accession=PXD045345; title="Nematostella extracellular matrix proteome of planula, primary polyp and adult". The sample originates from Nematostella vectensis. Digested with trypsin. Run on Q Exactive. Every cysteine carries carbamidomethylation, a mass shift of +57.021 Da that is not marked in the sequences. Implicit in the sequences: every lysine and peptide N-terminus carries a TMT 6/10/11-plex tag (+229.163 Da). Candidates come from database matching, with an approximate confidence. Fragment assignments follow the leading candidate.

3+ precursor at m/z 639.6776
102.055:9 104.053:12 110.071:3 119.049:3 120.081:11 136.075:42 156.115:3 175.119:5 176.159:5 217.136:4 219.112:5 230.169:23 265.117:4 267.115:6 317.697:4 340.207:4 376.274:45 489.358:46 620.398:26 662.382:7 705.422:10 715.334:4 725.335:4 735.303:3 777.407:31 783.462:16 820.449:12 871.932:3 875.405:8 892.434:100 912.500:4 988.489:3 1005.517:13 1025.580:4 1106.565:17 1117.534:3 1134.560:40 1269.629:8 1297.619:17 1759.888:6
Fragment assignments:
102.055	Imm-E
104.053	Imm-M
120.081	Imm-F
136.075	Imm-Y
230.169	whole tag
376.274	y1
489.358	y2
620.398	y3
662.382	b3
777.407	b4
783.462	y4
875.405	b5-NH3
892.434	b5
912.500	y5
988.489	b6-NH3
1005.517	b6
1025.580	y6
1106.565	a7
1117.534	b7-NH3
1134.560	b7
1269.629	a8
1297.619	b8
Best match: RFEDDLEYMLK - 0.99
Modifications: only the fixed ones | Elemental formula: C81[13C]8H139N17[15N]2O25S | Monoisotopic mass: 1916.0119 Da | Explained intensity: 85% | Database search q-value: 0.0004 | Protein's organism: Nematostella vectensis | Measured neutral mass: 1916.011 Da | Order taken from the database: R1-E3